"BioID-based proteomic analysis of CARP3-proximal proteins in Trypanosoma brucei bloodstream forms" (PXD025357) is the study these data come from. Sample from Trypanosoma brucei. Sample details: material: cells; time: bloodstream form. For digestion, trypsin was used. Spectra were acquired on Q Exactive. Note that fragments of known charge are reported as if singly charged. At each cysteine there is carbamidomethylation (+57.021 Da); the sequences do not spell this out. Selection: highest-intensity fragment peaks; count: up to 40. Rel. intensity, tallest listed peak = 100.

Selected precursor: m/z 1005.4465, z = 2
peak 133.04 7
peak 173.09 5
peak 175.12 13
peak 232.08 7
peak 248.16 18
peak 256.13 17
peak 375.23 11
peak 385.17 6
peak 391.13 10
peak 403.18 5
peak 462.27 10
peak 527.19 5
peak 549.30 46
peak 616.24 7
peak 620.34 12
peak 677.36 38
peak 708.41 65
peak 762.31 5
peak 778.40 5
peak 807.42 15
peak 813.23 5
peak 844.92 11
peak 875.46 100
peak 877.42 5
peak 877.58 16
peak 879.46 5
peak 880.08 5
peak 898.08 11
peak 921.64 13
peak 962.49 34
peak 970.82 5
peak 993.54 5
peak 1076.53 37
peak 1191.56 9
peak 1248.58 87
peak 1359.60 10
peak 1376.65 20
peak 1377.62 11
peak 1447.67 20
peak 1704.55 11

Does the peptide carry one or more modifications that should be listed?
None to report.

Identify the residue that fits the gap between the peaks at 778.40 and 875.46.
Delta = 97.06; match: proline (P) (residue mass 97.05).

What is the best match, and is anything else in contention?
ATTECAQGDNSPTGASSSLR
Confidence in the match: firm, 99%

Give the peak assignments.
y_9 875.46
y_13 1248.58
y_5 549.30
y_7 677.36
y_11 1076.53
y_10 962.49
y_15 1447.67
y_14 1376.65
b_3-H2O 256.13
y_1 175.12
y_6 620.34
y_3 375.23
y_14-NH3 1359.60
int(TEC) 391.13
y_4 462.27
y_12 1191.56
b_6-H2O 616.24
imm C(cam) 133.04
int(CA) 232.08
b_4-H2O 385.17
b_4 403.18
b_2 173.09
y_8 778.40
b_7 762.31

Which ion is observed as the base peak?
That peak, m/z 875.46, is y_9: the last 9 residues (PTGASSSLR), charge 1+.